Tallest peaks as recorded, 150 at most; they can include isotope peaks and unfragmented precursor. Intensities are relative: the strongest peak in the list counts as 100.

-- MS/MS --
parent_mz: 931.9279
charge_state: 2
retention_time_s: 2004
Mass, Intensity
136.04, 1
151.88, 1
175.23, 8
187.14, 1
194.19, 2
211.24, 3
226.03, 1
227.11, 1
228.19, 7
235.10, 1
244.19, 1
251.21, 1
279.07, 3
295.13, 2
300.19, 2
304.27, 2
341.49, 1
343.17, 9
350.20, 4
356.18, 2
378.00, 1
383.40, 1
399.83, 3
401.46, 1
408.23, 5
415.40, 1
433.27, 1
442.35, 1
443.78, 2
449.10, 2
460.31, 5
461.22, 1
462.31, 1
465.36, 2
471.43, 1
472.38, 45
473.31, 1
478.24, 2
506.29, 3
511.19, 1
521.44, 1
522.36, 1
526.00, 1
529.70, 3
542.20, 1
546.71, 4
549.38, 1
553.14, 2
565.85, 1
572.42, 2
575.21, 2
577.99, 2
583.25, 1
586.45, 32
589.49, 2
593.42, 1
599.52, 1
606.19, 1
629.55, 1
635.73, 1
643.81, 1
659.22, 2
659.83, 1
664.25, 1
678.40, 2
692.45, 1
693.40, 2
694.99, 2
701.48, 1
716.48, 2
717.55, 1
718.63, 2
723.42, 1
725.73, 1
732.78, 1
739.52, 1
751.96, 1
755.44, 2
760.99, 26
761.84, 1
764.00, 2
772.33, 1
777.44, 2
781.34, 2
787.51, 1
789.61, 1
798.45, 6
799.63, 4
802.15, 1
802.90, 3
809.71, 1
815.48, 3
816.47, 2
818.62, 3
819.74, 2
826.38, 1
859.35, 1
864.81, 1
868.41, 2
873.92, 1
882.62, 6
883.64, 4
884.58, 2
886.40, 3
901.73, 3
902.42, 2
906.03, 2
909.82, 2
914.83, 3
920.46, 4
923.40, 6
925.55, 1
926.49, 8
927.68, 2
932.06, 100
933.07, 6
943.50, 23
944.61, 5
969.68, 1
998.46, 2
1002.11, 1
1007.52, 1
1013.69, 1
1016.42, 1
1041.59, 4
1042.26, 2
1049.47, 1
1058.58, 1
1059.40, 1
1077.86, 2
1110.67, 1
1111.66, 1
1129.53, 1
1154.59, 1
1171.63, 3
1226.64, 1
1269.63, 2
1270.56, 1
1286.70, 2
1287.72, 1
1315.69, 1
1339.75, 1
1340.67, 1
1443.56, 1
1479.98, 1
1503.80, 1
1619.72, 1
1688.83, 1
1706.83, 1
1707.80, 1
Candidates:
#1 VQDYADIDGAPEERER | 0.99
PTMs: none
Error: -1.6 ppm
Explained intensity: 47%
Bond coverage: 14 of 15
Measured neutral mass: 1861.841 Da
Marked peaks: 136.04 imm. Y, 175.23 y1, 211.24 b2-NH3, 228.19 b2, 304.27 y2, 343.17 b3, 442.35 y3-H2O, 460.31 y3, 461.22 y3 isotope, 472.38 y8^2+, 478.24 a4, 506.29 b4, 586.45 y10^2+, 589.49 y4, 664.25 a6, 692.45 b6, 760.99 y13^2+, 777.44 a7, 798.45 y6-NH3, 799.63 y6-NH3 isotope, 815.48 y6, 816.47 y6 isotope, 882.62 y15^2+, 886.40 y7, 902.42 b8-H2O, 920.46 b8, 925.55 y8-H2O, 926.49 y8-NH3, 927.68 y8-NH3 isotope, 943.50 y8, 944.61 y8 isotope, 1041.59 y9-NH3, 1058.58 y9, 1154.59 y10-NH3, 1171.63 y10, 1269.63 y11-NH3, 1270.56 y11-NH3 isotope, 1286.70 y11, 1287.72 y11 isotope, 1339.75 y12-H2O, 1503.80 y13-NH3, 1688.83 b15

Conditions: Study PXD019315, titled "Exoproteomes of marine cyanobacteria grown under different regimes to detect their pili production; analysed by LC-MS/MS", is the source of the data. The sample was obtained from Synechococcus sp. Recorded for this sample: strain: WH7803; genotype: wild type; medium: ASW medium. The proteins had been digested by trypsin. Fragmentation was carried out by HCD, with Orbitrap Fusion as the instrument. Fragment masses are of low resolution, good to about 0.5 m/z.